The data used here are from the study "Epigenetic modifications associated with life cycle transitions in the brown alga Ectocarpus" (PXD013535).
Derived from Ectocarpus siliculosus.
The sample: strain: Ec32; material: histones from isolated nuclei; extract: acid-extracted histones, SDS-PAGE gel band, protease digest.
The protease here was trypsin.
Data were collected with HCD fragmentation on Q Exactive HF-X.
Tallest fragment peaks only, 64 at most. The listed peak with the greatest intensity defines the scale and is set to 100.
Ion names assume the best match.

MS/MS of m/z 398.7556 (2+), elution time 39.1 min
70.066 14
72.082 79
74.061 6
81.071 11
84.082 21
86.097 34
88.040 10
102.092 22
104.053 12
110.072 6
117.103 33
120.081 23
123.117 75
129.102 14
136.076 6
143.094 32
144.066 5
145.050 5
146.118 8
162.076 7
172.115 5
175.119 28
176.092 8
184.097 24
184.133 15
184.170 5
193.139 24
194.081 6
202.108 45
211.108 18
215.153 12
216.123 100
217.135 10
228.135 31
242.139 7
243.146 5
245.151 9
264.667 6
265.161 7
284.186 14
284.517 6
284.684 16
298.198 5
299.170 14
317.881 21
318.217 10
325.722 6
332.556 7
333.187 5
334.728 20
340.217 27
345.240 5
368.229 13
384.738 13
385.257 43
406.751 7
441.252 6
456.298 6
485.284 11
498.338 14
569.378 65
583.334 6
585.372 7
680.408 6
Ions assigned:
175.119	y1
385.257	y3
498.338	y4
569.378	y5
228.135	b2
299.170	b3
368.229	y3-NH3
680.408	y6-NH3
211.108	b2-NH3
70.066	P immonium
72.082	V immonium
86.097	L/I immonium
Candidates:
1. VQAIPLR: 85%
Formula: C36H65N11O9 | Theoretical neutral mass: 795.4967 Da | Precursor error: -0.0 ppm | Bonds covered: 4 of 6 | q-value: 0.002 | From protein: Uncharacterized protein (Esi_0047_0112, D7G2C0) | Protein positions: 95-101 | Precursor neutral mass: 795.497 Da